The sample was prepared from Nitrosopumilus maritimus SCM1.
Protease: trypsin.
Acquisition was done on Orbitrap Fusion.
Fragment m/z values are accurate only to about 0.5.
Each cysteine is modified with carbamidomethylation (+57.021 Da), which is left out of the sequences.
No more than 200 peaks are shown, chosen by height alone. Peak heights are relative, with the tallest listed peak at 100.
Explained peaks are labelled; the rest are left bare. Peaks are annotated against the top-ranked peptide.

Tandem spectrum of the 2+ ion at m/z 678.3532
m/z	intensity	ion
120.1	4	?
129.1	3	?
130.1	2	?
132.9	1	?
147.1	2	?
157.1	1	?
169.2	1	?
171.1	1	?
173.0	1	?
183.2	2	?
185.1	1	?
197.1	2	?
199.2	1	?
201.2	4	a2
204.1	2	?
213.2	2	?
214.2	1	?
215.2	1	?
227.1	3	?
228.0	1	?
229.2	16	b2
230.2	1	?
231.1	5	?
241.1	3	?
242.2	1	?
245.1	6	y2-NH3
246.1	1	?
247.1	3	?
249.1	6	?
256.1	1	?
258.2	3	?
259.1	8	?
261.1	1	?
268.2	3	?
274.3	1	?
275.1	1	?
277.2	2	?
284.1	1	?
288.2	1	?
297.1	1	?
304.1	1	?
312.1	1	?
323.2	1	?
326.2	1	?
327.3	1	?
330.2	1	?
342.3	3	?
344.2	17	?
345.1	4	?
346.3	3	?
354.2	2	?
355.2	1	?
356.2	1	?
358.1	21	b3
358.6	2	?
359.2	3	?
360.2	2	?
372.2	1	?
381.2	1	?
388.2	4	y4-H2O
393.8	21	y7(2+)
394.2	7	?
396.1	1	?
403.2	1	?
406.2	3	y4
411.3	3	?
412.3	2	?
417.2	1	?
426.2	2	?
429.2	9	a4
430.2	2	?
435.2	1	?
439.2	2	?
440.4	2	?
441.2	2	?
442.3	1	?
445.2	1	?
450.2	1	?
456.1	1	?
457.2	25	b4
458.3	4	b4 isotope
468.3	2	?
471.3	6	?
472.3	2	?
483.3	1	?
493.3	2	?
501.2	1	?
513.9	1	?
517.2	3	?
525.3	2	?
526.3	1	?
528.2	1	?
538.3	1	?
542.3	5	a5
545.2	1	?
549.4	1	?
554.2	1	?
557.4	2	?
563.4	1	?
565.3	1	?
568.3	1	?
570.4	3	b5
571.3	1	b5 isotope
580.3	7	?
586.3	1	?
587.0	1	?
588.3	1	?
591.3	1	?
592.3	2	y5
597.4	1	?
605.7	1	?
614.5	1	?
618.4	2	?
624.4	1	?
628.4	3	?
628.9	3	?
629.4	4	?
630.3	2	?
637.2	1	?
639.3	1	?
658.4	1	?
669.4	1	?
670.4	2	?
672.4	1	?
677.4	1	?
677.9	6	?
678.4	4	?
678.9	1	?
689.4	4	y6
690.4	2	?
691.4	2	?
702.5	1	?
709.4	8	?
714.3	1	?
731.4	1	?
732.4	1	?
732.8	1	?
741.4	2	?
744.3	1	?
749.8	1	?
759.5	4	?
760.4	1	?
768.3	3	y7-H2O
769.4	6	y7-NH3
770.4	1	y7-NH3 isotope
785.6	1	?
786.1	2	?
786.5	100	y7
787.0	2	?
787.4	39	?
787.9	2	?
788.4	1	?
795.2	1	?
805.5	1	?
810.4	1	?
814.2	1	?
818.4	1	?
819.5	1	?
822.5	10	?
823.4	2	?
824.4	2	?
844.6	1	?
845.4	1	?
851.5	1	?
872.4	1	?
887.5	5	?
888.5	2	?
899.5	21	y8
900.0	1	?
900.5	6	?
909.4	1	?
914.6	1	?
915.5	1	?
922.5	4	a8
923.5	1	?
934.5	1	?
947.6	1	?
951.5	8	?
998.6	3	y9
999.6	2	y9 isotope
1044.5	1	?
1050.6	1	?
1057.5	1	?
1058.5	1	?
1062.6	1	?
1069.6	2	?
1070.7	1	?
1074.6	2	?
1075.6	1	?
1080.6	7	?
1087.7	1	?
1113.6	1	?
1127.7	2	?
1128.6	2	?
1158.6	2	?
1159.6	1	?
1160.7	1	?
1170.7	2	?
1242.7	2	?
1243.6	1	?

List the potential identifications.
- IDEVIPPWGSSR: confident

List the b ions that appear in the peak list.
b2, b3, b4 and b5.

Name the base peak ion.
The annotation at m/z 786.5 is y7, which stands for the last 7 residues (PPWGSSR), charge 1+.

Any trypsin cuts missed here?
Zero.

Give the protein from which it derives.
4-hydroxybutyrate--CoA ligase [ADP-forming] (Nmar_0206, A9A1Y1), residues 337 to 348.